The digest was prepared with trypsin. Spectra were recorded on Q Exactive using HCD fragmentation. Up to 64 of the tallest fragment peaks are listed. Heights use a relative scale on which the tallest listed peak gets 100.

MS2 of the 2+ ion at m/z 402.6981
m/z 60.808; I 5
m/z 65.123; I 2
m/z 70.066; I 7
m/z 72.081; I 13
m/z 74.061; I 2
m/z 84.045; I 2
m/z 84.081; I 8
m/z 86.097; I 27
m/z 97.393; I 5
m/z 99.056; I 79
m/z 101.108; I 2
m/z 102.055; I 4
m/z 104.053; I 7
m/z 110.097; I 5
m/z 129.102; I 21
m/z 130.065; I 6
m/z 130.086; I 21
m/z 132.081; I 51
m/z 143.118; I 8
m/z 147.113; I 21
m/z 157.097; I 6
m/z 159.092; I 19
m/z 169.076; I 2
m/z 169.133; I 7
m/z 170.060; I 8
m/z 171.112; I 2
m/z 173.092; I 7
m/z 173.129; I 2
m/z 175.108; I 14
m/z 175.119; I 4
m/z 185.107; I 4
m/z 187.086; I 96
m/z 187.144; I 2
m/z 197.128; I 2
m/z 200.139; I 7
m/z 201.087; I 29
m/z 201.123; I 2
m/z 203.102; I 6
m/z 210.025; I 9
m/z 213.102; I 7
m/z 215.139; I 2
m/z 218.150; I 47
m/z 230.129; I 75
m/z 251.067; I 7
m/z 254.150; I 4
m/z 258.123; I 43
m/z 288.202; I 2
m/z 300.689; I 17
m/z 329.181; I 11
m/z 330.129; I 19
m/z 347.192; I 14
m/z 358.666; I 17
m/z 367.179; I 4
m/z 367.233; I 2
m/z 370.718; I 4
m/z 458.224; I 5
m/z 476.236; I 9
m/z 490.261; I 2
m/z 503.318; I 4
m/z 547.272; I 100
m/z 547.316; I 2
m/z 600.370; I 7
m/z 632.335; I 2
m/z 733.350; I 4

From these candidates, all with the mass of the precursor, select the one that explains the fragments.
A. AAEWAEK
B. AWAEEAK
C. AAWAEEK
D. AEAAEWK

Final answer: B, AWAEEAK.

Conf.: very strong
Ion assignments:
  547.272 y5
  230.129 a2
  218.150 y2
  258.123 b2
  201.087 AE internal
  147.113 y1
  130.086 y1-NH3
  129.102 y1-H2O
  159.092 Imm-W
  330.129 AEE internal
  358.666 y6-NH3^2+
  347.192 y3
  329.181 y3-H2O
  476.236 y4
  84.081 Imm-K-NH3
  200.139 y2-H2O
  173.092 AE-CO internal
  458.224 y4-H2O
  367.179 y6^2+
  733.350 y6
  102.055 Imm-E
  84.045 Imm-E-H2O
  201.123 y2-NH3
  101.108 Imm-K